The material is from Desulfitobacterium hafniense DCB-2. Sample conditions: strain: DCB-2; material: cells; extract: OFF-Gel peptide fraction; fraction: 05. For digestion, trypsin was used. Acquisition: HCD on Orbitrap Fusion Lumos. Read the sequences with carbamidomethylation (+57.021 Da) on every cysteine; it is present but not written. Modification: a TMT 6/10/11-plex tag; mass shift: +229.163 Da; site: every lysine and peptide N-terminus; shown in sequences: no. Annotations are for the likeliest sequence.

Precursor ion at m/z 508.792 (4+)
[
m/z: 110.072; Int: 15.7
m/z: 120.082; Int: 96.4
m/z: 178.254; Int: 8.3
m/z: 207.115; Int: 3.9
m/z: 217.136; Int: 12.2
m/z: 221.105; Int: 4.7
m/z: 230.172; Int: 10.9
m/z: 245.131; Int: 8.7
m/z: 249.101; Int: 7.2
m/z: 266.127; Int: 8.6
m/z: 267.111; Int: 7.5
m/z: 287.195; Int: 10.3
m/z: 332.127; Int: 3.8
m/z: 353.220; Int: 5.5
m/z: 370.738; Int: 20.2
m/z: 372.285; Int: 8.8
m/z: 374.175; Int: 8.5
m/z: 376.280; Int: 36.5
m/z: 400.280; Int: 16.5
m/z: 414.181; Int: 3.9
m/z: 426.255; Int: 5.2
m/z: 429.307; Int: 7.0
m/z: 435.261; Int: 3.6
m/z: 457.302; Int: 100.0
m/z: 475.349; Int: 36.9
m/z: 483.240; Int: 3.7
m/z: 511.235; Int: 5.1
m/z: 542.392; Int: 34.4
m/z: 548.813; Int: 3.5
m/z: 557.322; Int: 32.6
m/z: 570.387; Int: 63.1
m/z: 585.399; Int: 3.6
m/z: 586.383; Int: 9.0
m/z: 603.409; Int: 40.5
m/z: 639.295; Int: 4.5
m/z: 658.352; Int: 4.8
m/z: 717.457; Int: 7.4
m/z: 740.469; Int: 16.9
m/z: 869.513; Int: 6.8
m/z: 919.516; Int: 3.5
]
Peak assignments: 376.280 (y1); 475.349 (y2); 603.409 (y3); 740.469 (y4); 370.738 (y4^2+); 869.513 (y5); 435.261 (y5^2+); 557.322 (y7^2+); 658.352 (y9^2+); 287.195 (b1); 400.280 (b2); 457.302 (b3); 570.387 (b4); 717.457 (b5); 919.516 (b7); 585.399 (y3-H2O); 586.383 (y3-NH3); 426.255 (y5-H2O^2+); 548.813 (y7-NH3^2+); 372.285 (a2); 429.307 (a3); 542.392 (a4); 217.136 (internal PF-CO); 245.131 (internal PF); 249.101 (internal EH-H2O); 266.127 (internal HQ); 267.111 (internal EH); 374.175 (internal PFE); 414.181 (internal FEH); 511.235 (internal PFEH); 639.295 (internal PFEHQ); 110.072 (imm. H); 120.082 (imm. F); 230.172 (intact tag)
Ranking:
#1 GLGIFSDPFEHQVK [99%]
PTMs: only the fixed ones
Calculated mass: 2031.1195 Da
Explained intensity: 96%
Protein match: DEAD/DEAH box helicase domain protein (Dhaf_0631, B8FV51)
Location: 91-104
Taxon: Desulfitobacterium hafniense
Residues the ladder does not order: S6-D7, P8-F9